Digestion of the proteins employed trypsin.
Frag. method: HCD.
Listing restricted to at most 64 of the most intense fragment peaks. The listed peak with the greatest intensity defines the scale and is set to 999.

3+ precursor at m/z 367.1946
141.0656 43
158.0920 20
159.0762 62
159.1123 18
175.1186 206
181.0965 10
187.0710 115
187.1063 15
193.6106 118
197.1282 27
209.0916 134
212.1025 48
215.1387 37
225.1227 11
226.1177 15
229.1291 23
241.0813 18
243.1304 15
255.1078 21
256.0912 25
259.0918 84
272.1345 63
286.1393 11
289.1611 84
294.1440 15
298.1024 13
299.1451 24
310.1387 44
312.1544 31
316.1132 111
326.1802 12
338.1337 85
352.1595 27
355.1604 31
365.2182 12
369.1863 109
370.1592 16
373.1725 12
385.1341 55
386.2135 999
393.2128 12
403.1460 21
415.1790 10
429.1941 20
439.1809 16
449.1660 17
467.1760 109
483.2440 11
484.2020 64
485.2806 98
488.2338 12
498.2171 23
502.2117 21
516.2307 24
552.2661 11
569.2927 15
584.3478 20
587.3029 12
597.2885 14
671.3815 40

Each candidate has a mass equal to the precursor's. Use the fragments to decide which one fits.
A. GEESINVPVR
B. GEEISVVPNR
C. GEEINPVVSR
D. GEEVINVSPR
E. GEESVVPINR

Chosen: B (GEEISVVPNR). A count of matched b and y ions gives 6 for A, 11 for B, 5 for C, 4 for D and 6 for E.

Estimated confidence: very strong, 99%
Peak annotations: y1-NH3 158.09 | a2 159.08 | internal-SV-CO 159.11 | y1 175.12 | b2 187.07 | internal-SV 187.11 | y3++ 193.61 | internal-VP 197.13 | internal-PN 212.10 | internal-EE-H2O 241.08 | internal-EE 259.09 | y2-NH3 272.13 | y2 289.16 | b3-H2O 298.10 | b3 316.11 | y3-NH3 369.19 | y3 386.21 | b4 429.19 | y4 485.28 | a5 488.23 | b5-H2O 498.22 | b5 516.23 | y5 584.35 | b6-H2O 597.29 | y6 671.38